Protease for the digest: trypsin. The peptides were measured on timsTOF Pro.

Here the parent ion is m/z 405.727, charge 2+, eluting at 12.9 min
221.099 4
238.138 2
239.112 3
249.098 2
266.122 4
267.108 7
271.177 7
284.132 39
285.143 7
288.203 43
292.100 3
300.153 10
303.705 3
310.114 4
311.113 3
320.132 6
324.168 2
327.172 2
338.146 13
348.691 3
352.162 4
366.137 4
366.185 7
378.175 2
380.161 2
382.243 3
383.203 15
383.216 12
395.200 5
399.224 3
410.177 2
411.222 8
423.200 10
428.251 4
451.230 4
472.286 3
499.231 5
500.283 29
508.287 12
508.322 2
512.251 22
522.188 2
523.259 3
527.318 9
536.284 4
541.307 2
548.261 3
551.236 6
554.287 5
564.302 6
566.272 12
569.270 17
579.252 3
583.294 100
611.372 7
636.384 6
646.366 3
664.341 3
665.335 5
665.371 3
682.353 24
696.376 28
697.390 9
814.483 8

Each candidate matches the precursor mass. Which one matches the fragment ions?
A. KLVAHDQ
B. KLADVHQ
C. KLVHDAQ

Option B: KLADVHQ.

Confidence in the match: strong
Labelled peaks:
m/z 284.132: y2
m/z 682.353: y6
m/z 569.270: y5
m/z 383.203: y3
m/z 423.200: internal ADVH
m/z 527.318: b5
m/z 411.222: b4-NH3
m/z 267.108: y2-NH3
m/z 285.143: y5^2+
m/z 665.335: y6-NH3
m/z 352.162: internal DVH
m/z 428.251: b4
m/z 646.366: b6-H2O
m/z 399.224: internal LADV
m/z 664.341: y6-H2O